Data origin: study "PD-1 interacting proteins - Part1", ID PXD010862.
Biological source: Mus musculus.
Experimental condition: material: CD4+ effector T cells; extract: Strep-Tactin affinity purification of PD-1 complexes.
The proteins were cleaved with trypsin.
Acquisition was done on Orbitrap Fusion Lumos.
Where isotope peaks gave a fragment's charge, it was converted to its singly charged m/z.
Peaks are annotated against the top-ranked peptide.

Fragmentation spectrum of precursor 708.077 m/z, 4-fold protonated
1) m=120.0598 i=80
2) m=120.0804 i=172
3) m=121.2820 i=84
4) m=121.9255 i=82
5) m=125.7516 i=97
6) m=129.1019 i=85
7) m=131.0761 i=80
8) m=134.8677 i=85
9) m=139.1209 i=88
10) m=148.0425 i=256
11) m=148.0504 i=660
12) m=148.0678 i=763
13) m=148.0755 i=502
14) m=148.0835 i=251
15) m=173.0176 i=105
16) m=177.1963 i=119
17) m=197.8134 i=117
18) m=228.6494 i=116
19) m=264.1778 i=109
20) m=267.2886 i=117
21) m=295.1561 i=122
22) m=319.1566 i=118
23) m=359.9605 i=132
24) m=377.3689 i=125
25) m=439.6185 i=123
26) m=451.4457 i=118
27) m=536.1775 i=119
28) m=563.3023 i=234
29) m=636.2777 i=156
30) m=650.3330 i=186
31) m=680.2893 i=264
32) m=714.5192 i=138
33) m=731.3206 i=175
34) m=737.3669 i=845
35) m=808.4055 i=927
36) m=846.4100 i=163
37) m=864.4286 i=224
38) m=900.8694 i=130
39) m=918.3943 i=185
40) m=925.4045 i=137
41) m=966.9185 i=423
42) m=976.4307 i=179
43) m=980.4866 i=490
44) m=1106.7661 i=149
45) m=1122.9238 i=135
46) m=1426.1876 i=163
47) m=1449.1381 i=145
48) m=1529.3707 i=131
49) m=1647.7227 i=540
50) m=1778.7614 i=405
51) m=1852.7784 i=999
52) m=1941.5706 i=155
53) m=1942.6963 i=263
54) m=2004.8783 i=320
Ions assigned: y5 563.3023, y6 650.3330, y7 737.3669, y8 808.4055, y10 980.4866, y14^2+ 731.3206, y17 1852.7784, b7 864.4286, b13 1647.7227, b14 1778.7614, b15^2+ 925.4045, y1-H2O 129.1019, y17-NH3^2+ 918.3943, b7-H2O 846.4100, b16-H2O^2+ 966.9185, b17-NH3 2004.8783, immonium F 120.0804
Possible identities:
1) EKLC[Carbamidomethyl]YVALDFEQEMATAASSSSLEK, carrying a sodium ion in place of a proton (+21.982 Da) at an undetermined site [low]
Neutral mass: 2828.279 Da